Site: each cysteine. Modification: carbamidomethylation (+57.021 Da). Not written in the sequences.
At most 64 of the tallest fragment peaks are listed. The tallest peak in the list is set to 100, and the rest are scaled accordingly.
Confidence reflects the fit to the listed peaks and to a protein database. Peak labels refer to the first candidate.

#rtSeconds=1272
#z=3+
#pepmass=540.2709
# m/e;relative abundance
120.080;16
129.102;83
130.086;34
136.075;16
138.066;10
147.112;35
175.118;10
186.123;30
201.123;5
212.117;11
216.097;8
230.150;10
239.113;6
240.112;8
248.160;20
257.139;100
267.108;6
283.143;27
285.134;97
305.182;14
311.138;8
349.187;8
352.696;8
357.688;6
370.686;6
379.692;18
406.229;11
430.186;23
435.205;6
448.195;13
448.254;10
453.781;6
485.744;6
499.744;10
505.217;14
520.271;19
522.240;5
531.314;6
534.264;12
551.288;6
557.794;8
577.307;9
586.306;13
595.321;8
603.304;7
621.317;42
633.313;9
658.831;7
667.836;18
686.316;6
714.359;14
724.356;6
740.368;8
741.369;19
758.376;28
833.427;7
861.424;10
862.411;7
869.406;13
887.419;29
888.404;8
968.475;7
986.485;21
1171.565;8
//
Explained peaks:
147.112 y1
248.160 y2
305.182 y3
406.229 y4
520.271 y5
621.317 y6
758.376 y7
379.692 y7²⁺
887.419 y8
986.485 y9
557.794 y10²⁺
586.306 y11²⁺
667.836 y12²⁺
741.369 y13²⁺
285.134 b2
448.195 b3
505.217 b4
633.313 b5
861.424 b7
499.744 b8²⁺
686.316 b12²⁺
129.102 y1-H2O
130.086 y1-NH3
230.150 y2-H2O
603.304 y6-H2O
740.368 y7-H2O
370.686 y7-H2O²⁺
869.406 y8-H2O
435.205 y8-H2O²⁺
968.475 y9-H2O
658.831 y12-H2O²⁺
430.186 b3-H2O
357.688 b6-H2O²⁺
257.139 a2
833.427 a7
534.264 prec-H2O³⁺
186.123 int GK
216.097 int TN
239.113 int HT
267.108 int EH
283.143 int FY-CO
311.138 int FY
349.187 int YGK
448.254 int YGKV
120.080 imm F
136.075 imm Y
Rank 1: HFYGKVEHTNTGTK
Probability correct: 0.99
Other possibilities: nothing close
Elemental formula: C72H107N21O22; Mass error: +0.6 ppm; Cleavages seen: 13 of 13; Protein's organism: Homo sapiens; Observed mass: 1617.791 Da

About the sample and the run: Material from Homo sapiens was analysed. Sample details: clinical group: histologically normal; time: fetal; material: liver; extract: basic reversed-phase peptide fractionation; method: basic reversed-phase fractionation, LTQ Orbitrap Elite; fraction: 31. MS/MS fragmentation: HCD.